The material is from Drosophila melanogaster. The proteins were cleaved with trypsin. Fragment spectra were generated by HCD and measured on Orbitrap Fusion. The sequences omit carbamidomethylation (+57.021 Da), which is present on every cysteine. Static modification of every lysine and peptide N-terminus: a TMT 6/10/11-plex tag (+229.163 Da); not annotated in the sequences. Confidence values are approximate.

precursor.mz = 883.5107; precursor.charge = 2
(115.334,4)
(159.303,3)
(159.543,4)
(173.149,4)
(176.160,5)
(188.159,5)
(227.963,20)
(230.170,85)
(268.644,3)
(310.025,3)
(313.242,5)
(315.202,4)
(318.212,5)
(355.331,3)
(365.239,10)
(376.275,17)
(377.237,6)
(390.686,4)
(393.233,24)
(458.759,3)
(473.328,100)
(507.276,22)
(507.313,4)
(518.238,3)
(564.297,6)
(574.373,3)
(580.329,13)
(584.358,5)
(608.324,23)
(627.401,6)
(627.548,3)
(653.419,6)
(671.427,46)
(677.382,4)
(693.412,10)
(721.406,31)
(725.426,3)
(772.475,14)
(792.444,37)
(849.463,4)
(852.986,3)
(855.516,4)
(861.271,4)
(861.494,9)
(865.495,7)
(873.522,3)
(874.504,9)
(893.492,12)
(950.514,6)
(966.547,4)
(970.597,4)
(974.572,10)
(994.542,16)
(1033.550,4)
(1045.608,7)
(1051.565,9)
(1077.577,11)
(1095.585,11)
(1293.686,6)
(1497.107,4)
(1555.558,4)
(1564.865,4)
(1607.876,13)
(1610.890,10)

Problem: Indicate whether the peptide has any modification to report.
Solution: None.

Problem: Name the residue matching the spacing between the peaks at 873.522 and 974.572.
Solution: The spacing of 101.050 matches threonine (T), whose residue mass is 101.048.

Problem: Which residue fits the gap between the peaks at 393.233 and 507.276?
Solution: Peak-to-peak difference 114.043; matches asparagine (N), residue mass 114.043.

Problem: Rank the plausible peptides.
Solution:
  YNTLATTTPTPK: 0.99

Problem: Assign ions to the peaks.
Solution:
m/z 376.28: y1
m/z 473.33: y2
m/z 574.37: y3
m/z 671.43: y4
m/z 772.48: y5
m/z 873.52: y6
m/z 974.57: y7
m/z 1045.61: y8
m/z 393.23: b1
m/z 507.28: b2
m/z 608.32: b3
m/z 721.41: b4
m/z 792.44: b5
m/z 893.49: b6
m/z 994.54: b7
m/z 1095.59: b8
m/z 1293.69: b10
m/z 653.42: y4-H2O
m/z 855.52: y6-H2O
m/z 1077.58: b8-H2O
m/z 365.24: a1
m/z 580.33: a3
m/z 693.41: a4
m/z 865.50: a6
m/z 966.55: a7
m/z 874.50: parent-H2O++
m/z 230.17: cleaved tag

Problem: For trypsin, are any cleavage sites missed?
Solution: Count: 0.